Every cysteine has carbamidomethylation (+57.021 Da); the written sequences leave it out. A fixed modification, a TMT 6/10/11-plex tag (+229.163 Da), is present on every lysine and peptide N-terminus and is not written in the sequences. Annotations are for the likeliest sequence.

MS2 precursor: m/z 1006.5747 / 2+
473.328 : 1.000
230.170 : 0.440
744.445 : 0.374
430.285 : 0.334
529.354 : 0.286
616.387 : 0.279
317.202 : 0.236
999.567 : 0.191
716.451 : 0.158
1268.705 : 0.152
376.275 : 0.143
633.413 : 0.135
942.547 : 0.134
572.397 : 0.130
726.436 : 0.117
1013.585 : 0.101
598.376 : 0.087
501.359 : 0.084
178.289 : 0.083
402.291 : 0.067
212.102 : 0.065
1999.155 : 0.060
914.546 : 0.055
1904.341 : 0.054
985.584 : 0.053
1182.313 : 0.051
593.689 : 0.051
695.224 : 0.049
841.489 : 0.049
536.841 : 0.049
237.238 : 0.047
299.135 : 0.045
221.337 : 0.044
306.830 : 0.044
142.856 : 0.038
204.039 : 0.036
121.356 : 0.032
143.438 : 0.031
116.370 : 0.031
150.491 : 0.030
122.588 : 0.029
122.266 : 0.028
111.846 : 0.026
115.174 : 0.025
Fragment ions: y1 +K 376.275, y2 +P 473.328, y3 +V 572.397, y7 999.567, y10 +PTA 1268.705, b1 +S 317.202, b2 +L 430.285, b3 +V 529.354, b4 +S 616.387, b5 +Q 744.445, b7 +PT 942.547, b8 +A 1013.585, b4-H2O 598.376, b5-H2O 726.436, a2 402.291, a3 501.359, a5 716.451, a7 914.546, a8 985.584, internal PN 212.102, internal PNS 299.135, intact tag 230.170
Matches:
1) SLVSQPTAPNSEVPK - 99%
Modifications: only the fixed ones | Theoretical neutral mass: 2011.1356 Da | Protein match: FERM, ARHGEF and pleckstrin domain-containing protein 1 (Farp1, F8VPU2) | Location: 373-387 | Order not shown by the fragments: P6-T7, P9-E12

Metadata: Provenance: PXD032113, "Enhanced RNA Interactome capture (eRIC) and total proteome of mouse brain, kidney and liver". The sample analysed here came from Mus musculus. Organ cryosections UV-crosslinked (254 nm) or not, lysed, poly(A) RNPs captured on LNA2.T beads and RNase-eluted; SP3 digestion, TMT10plex labelling, high-pH fractionation; nano-LC C18 on Orbitrap Fusion Lumos, positive DDA. The sample: strain: C57BL/6J; genotype: wild type. The digestion used trypsin. These spectra were measured on Orbitrap Fusion Lumos.